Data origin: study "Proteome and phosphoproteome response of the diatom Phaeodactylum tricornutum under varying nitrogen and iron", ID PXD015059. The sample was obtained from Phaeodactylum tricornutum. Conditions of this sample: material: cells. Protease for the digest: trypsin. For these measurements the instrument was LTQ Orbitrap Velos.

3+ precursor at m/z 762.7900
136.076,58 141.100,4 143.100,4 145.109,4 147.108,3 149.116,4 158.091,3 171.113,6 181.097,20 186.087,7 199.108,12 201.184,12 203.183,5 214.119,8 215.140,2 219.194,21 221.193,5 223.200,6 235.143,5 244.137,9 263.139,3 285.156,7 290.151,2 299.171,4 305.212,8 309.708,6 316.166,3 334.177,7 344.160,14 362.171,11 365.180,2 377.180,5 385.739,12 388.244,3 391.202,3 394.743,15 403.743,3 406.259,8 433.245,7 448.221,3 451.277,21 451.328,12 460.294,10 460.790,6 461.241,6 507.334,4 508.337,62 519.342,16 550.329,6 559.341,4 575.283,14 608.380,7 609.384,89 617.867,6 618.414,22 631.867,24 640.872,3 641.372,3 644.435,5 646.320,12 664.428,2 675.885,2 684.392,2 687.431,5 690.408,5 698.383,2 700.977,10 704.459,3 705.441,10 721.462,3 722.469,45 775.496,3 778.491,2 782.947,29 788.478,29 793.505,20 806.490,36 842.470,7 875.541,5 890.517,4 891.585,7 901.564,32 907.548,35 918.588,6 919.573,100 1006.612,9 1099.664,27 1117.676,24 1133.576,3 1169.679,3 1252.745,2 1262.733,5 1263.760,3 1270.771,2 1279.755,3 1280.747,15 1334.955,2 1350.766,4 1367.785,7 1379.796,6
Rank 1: (itraq8)-TLVSTLPTYVNALTGK(itraq8)
Reliability: high, 99%
Close rivals: none
Modified residues: an iTRAQ 8-plex tag on the N-terminus and an iTRAQ 8-plex tag on K16
Chemical formula: C90[13C]14H176N24[15N]2O30
Precursor mass error: +1.1 ppm
Intensity explained: 73%
Backbone bonds with an ion: 13 of 15
Protein match: Protein translocase subunit SecA (secA, B7FNY2)
Protein positions: 113-128
Species: Phaeodactylum tricornutum
Neutral mass: 2285.348 Da
Order not fixed by the main ion series: P7-T8, G15-K16
Fragment assignments: 136.076: Imm-Y, 158.091: int. NA-CO, 171.113: int. PT-CO, 181.097: int. PT-H2O, 186.087: int. NA, 199.108: int. PT, 214.119: int. VN, 215.140: int. TL, 235.143: int. YV-CO, 263.139: int. YV, 285.156: int. VNA, 299.171: int. NAL, 305.212: whole tag, 344.160: int. PTY-H2O, 362.171: int. PTY, 377.180: int. YVN, 406.259: b_1, 448.221: int. YVNA, 461.241: int. PTYV, 508.337: y_2, 519.342: b_2, 575.283: int. PTYVN, 609.384: y_3, 618.414: b_3, 646.320: int. PTYVNA, 675.885: y_10-NH3(2+), 684.392: y_10(2+), 687.431: b_4-H2O, 704.459: y_4-H2O, 705.441: b_4, 722.469: y_4, 775.496: y_5-H2O, 778.491: a_5, 782.947: y_12-NH3(2+), 788.478: b_5-H2O, 793.505: y_5, 806.490: b_5, 890.517: y_6-NH3, 901.564: b_6-H2O, 907.548: y_6, 919.573: b_6, 1006.612: y_7, 1099.664: b_8-H2O, 1117.676: b_8, 1169.679: y_8, 1252.745: a_9, 1262.733: b_9-H2O, 1280.747: b_9, 1367.785: y_10, 1379.796: b_10